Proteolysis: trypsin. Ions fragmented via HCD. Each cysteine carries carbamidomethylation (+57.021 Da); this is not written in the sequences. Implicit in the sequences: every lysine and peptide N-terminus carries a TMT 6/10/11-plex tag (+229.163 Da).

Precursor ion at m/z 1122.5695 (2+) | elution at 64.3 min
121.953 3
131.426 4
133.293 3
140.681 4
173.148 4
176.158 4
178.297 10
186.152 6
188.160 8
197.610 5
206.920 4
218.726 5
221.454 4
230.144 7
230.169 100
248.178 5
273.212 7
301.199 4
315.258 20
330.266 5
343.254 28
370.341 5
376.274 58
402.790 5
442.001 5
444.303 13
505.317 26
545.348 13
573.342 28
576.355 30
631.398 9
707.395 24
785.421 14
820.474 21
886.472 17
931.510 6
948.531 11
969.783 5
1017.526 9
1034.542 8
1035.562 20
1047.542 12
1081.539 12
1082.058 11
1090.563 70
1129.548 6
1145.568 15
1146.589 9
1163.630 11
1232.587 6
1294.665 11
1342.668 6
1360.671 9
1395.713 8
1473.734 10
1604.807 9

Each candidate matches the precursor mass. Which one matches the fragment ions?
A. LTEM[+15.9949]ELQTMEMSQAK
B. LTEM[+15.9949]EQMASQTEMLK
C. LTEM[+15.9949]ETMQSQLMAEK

Selected: C, LTEM[+15.9949]ETMQSQLMAEK. Matched b and y ions by option: 6 for A, 5 for B and 13 for C.

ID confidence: 99%
Fragment annotation:
- tag ion, 230.169
- a1, 315.258
- b1, 343.254
- y1, 376.274
- b2, 444.303
- y2, 505.317
- a3, 545.348
- b3, 573.342
- y3, 576.355
- y4, 707.395
- b5-64, 785.421
- y5, 820.474
- b6-64, 886.472
- y6-17, 931.510
- y6, 948.531
- y7, 1035.562
- precursor-64^2+, 1090.563
- b8-64, 1145.568
- y8-17, 1146.589
- y8, 1163.630
- y9, 1294.665
- y10, 1395.713
- b11-64, 1473.734